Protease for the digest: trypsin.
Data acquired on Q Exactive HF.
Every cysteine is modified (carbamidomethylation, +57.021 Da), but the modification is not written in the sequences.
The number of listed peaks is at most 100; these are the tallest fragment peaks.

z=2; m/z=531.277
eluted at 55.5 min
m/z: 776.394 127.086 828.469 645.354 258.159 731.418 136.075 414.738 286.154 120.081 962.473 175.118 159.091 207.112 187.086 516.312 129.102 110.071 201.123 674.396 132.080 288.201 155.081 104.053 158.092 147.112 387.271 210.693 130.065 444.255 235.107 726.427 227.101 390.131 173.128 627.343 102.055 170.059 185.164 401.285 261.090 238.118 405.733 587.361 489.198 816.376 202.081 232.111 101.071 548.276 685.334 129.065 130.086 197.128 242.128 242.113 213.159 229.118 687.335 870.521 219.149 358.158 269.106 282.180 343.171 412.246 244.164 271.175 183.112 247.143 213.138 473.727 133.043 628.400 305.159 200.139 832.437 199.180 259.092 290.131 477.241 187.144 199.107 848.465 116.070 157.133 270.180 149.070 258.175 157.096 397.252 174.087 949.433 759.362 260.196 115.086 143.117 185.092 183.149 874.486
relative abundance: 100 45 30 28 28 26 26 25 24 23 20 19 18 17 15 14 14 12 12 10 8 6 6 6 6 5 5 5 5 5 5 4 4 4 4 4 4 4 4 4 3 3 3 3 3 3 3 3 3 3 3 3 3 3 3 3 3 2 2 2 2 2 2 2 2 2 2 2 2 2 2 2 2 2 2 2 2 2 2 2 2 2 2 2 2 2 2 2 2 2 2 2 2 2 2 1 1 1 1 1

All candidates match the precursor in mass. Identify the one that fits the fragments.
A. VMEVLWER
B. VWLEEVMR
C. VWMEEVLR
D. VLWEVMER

Choice C, VWMEEVLR. Number of matched b and y ions: 2 for A, 4 for B, 8 for C and 4 for D.

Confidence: 0.99
Assignments: y6 at 776.394; y5 at 645.354; a2 at 258.159; b2 at 286.154; y7 at 962.473; y1 at 175.118; W immonium at 159.091; y4 at 516.312; y2 at 288.201; M immonium at 104.053; y1-NH3 at 158.092; y3 at 387.271; internal MEE at 390.131; y5-H2O at 627.343; E immonium at 102.055; internal MEEV at 489.198; internal EEV at 358.158; y2-NH3 at 271.175; y6-NH3 at 759.362